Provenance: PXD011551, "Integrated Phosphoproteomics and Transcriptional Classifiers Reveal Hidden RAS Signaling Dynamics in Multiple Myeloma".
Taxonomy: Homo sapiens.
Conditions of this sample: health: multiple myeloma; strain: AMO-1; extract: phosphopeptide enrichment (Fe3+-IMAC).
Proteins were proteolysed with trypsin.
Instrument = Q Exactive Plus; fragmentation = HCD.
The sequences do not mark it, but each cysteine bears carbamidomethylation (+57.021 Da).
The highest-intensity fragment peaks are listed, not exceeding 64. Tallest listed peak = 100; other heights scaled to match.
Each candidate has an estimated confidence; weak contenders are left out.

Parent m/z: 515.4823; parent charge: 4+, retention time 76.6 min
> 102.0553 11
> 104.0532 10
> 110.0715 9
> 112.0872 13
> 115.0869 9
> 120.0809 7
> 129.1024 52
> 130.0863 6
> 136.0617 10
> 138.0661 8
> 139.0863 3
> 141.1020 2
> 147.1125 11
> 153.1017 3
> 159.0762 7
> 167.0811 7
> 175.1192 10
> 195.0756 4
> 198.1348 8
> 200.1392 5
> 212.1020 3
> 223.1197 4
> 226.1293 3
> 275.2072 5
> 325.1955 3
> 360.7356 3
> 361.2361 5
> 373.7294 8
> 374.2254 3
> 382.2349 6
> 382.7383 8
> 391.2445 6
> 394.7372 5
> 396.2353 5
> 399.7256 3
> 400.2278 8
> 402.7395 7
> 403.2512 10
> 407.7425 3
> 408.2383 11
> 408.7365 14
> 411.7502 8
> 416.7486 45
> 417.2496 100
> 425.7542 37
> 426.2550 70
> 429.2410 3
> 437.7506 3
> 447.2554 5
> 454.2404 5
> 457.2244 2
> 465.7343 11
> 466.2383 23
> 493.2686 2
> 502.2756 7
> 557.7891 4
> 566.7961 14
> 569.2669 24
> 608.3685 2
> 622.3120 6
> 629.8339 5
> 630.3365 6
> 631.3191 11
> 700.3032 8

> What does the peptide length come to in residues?
16 amino acid residues.

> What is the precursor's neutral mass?
Using (m/z − 1.00728) × 4, the mass is 2057.900 Da.

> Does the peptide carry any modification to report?
Yes. Modification(s): phosphorylation on S15.

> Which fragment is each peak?
* 102.0553 = imm E
* 104.0532 = imm M
* 112.0872 = imm R-17
* 120.0809 = imm F
* 175.1192 = y1
* 325.1955 = b3
* 373.7294 = y6-98^2+
* 437.7506 = y7-98^2+
* 454.2404 = b4
* 502.2756 = y8-98^2+
* 566.7961 = y9-98^2+
* 569.2669 = b5
* 631.3191 = y10-98^2+
* 700.3032 = b6

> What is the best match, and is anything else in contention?
RPAEDMEEEQAFKRS[Phospho]R, probability 99%